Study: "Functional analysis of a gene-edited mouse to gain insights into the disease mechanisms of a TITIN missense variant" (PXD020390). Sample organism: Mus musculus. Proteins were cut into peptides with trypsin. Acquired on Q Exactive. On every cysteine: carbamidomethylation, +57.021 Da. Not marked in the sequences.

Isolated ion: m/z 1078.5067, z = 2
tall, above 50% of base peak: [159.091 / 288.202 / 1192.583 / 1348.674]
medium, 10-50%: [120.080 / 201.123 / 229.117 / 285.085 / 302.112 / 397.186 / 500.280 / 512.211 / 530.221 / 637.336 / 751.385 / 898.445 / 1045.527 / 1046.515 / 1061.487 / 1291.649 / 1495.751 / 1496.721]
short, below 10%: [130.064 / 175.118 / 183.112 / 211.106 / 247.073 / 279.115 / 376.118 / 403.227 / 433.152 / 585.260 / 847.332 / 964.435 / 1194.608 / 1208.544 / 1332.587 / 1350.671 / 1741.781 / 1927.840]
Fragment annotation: y9 at 1192.583, y11 at 1348.674, y2 at 288.202, W immonium at 159.091, y7 at 898.445, b4 at 530.221, internal-WD at 302.112, b4-H2O at 512.211, y4 at 500.280, y8 at 1045.527, y12 at 1495.751, a2 at 201.123, y6 at 751.385, y5 at 637.336, y10 at 1291.649, b2 at 229.117, F immonium at 120.080, b3-H2O at 397.186, y1 at 175.118, internal-WDM at 433.152, b2-H2O at 211.106, internal-MF at 279.115, b7-H2O at 847.332, internal-DM at 247.073, y3 at 403.227
Best candidate: EVWDMFGVFFFNHPDLR
Chance of being right: 99%
PTMs: none | Chemical formula: C104H138N24O25S | Monoisotopic mass: 2154.9986 Da | Precursor error: +0.1 ppm | Bonds covered: 14 of 16 | Observed mass: 2154.999 Da | Residues whose order the peaks leave open: E1-V2, W3-D4